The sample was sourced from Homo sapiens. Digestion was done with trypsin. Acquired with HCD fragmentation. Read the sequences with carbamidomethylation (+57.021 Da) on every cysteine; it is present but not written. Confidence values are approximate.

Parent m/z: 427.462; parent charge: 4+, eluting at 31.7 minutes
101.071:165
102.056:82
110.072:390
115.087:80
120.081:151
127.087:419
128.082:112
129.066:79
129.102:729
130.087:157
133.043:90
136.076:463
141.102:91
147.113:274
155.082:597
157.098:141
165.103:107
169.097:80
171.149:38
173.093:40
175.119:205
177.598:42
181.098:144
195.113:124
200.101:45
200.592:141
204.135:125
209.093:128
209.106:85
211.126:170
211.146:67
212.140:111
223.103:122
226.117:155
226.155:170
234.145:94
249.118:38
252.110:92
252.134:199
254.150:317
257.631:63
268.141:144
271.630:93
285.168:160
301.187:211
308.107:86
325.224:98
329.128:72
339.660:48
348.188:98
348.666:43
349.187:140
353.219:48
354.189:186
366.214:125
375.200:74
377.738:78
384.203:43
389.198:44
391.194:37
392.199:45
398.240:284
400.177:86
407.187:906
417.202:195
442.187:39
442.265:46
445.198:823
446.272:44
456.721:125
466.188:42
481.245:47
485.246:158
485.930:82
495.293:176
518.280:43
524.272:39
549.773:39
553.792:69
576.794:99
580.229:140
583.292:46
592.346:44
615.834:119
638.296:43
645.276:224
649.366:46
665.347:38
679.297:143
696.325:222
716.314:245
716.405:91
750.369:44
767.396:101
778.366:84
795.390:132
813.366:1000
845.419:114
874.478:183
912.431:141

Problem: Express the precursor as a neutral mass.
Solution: (m/z − 1.00728) × 4 = 1705.819 Da.

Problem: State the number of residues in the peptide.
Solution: 15 residues.

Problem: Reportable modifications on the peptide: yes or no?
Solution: No modifications to list.

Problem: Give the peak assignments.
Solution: 147.113 (y1 +K), 234.145 (y2 +S), 348.188 (y3 +N), 485.246 (y4 +H), 645.276 (y5 +C), 716.314 (y6 +A), 813.366 (y7 +P), 407.187 (y7^2), 912.431 (y8 +V), 456.721 (y8^2), 583.292 (y11^2 +PGV), 389.198 (y11^3), 285.168 (b2 +QR), 445.198 (b3 +C), 223.103 (b3^2), 271.630 (b4^2 +P), 696.325 (b6 +PG), 348.666 (b6^2), 795.390 (b7 +V), 129.102 (y1-18), 130.087 (y1-17), 268.141 (b2-17), 679.297 (b6-17), 339.660 (b6-18^2), 778.366 (b7-17), 101.071 (a1), 417.202 (a3), 767.396 (a7), 127.087 (internal PG-28), 141.102 (internal PA-28), 155.082 (internal PG), 157.098 (internal GV), 169.097 (internal PA), 195.113 (internal PP), 252.110 (internal HN), 252.134 (internal PPG), 254.150 (internal PGV), 329.128 (internal PAC), 353.219 (internal PGVV), 466.188 (internal PACH), 580.229 (internal PACHN), 110.072 (Imm-H), 133.043 (Imm-C(cam))

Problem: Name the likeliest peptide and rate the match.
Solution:
1) QRCPPGVVPACHNSK [99%]